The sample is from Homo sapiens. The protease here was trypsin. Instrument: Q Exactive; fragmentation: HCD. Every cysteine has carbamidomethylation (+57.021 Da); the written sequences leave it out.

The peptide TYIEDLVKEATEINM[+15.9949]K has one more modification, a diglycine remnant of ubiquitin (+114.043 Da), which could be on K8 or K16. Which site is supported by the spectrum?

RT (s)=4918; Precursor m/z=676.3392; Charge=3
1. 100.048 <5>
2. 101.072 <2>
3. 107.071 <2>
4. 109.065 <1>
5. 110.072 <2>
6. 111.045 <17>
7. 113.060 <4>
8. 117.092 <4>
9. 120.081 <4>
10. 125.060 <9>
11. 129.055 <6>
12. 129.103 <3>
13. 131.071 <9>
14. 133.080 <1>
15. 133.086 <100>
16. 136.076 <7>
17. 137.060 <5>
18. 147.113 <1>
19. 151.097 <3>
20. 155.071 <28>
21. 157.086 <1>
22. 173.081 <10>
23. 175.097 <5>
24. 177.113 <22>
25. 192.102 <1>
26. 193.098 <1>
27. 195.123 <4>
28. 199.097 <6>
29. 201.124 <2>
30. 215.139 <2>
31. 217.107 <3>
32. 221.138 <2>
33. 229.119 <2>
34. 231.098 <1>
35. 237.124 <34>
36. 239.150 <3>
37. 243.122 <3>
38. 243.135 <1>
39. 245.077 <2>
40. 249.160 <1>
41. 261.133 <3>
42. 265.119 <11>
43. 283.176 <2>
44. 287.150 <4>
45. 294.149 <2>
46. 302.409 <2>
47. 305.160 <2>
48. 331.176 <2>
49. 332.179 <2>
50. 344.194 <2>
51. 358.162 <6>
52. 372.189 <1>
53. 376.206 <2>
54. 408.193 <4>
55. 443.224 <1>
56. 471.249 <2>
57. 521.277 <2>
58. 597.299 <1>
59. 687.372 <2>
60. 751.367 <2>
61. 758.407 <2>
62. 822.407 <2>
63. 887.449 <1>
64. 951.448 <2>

A fit to y6 at 751.367, y7 at 822.407 and y8 at 951.448 is obtained with K8 and not with K16. Answer: K8 (TYIEDLVK[+114.0429]EATEINM[+15.9949]K).

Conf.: high
Peak identities: 147.11 y1; 294.15 y2; 408.19 y3; 521.28 y4; 751.37 y6; 822.41 y7; 951.45 y8; 597.30 y9^2+; 265.12 b2; 129.10 y1-H2O; 344.19 y3-CH4SO; 687.37 y6-CH4SO; 758.41 y7-CH4SO; 887.45 y8-CH4SO; 237.12 a2; 136.08 imm(Y)